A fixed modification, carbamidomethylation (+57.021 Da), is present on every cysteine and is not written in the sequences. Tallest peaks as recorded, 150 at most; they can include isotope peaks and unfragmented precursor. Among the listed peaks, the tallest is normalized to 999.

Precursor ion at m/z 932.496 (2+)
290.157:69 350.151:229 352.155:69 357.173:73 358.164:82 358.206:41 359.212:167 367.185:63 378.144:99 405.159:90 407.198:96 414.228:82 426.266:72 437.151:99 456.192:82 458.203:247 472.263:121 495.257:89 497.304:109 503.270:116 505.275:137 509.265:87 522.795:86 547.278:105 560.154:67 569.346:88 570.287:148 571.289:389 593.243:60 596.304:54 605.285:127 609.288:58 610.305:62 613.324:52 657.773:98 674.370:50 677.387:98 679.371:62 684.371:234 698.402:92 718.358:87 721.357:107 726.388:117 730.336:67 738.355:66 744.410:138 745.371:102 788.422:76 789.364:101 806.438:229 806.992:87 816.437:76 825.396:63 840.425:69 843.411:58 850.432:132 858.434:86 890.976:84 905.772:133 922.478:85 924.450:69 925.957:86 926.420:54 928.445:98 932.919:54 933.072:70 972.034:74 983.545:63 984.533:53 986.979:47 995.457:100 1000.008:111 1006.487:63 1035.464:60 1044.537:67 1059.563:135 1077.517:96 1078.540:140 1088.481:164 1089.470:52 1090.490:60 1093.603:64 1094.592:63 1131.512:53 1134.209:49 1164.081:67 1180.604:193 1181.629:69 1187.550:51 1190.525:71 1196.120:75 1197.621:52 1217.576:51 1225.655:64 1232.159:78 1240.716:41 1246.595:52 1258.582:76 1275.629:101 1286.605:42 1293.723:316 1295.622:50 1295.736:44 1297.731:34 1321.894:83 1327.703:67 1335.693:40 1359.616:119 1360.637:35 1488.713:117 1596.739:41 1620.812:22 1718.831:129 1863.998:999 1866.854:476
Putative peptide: SPLCLLSSSLPLSSQFK
Match confidence: 0.99
Also possible: nothing close
Modified residues: only the fixed ones; Bonds covered: 8 of 16; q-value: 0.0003; Species: Mus musculus; Residues the ladder does not order: S1-C4, S9-L10, P11-L12, S14-K17
Fragment assignments: b5 (571.289) | y12 (1293.723) | b4 (458.203) | b6 (684.371) | y7 (806.438) | y11 (1180.604) | y9-NH3++ (495.257) | y4 (509.265) | b8 (858.434) | y7-H2O (788.422) | b8-H2O (840.425) | y10 (1093.603) | y5 (596.304)

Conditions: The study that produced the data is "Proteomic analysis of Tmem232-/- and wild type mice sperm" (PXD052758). organism=Mus musculus. Recorded for this sample: material: sperm from caudal epididymis; time: 8 weeks old; multiplexed genotypes: Tmem232 knockout and wild type. Proteolysis: trypsin. Instrument | timsTOF Pro. Where isotope peaks gave a fragment's charge, it was converted to its singly charged m/z.